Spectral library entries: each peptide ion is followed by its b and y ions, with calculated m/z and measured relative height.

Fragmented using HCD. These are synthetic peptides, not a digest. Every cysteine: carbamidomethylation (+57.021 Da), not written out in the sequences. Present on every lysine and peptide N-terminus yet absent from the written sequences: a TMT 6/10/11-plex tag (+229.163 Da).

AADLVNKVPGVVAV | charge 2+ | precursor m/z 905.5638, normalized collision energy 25
[301.207, 600] b1
[372.244, 600] b2
[487.271, 3601] b3
[541.334, 7402] y6
[585.866, 1800] b7(2+)
[600.355, 1200] b4
[635.400, 9999] b8(2+)
[640.403, 600] y7
[683.927, 600] b9(2+)
[699.424, 1600] b5
[712.437, 1300] b10(2+)
[761.971, 7402] b11(2+)
[811.506, 9901] b12(2+)
[813.467, 300] b6
[847.024, 6899] b13(2+)
[1111.704, 800] y9
[1170.725, 500] b7
[1269.793, 2500] b8
[1323.856, 600] y11

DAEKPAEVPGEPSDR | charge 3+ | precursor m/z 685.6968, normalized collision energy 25
[175.119, 3601] y1
[345.197, 800] b1
[451.771, 2900] b4(2+)
[474.231, 5200] y4
[535.816, 700] b6(2+)
[545.277, 600] b3
[600.337, 3899] b7(2+)
[649.871, 7597] b8(2+)
[726.909, 300] b10(2+)
[755.907, 1200] y12(2+)
[757.348, 3300] y7
[791.430, 9999] b11(2+)
[820.428, 300] y13(2+)
[855.947, 1300] y14(2+)
[856.416, 2099] y8
[883.472, 400] b13(2+)
[902.535, 300] b4
[940.986, 6201] b14(2+)
[985.458, 500] y9
[1153.548, 1700] y11
[1298.736, 600] b8

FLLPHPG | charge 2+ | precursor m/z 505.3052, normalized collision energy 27
[173.092, 9999] y2
[310.151, 300] y3
[377.239, 200] b1
[407.204, 500] y4
[419.263, 7299] b5(2+)
[467.789, 300] b6(2+)
[490.323, 1000] b2
[603.407, 7201] b3
[700.460, 1100] b4
[837.518, 6098] b5

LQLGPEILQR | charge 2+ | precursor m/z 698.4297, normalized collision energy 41
[175.119, 8700] y1
[303.178, 1200] y2
[343.254, 7699] b1
[416.262, 1200] y3
[471.313, 9999] b2
[527.306, 100] y9(2+)
[529.346, 3899] y4
[584.397, 3899] b3
[641.418, 7402] b4
[658.388, 300] y5
[755.441, 1600] y6
[812.462, 3899] y7
[867.514, 8398] b6
[925.547, 2500] y8
[980.598, 1999] b7
[1053.605, 2500] y9
[1093.682, 600] b8

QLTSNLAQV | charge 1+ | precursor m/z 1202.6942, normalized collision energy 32
[358.229, 6699] b1
[471.313, 5698] b2
[572.361, 4899] b3
[659.393, 3501] b4
[773.435, 9999] b5
[886.520, 8798] b6
[957.557, 6899] b7
[1085.615, 3401] b8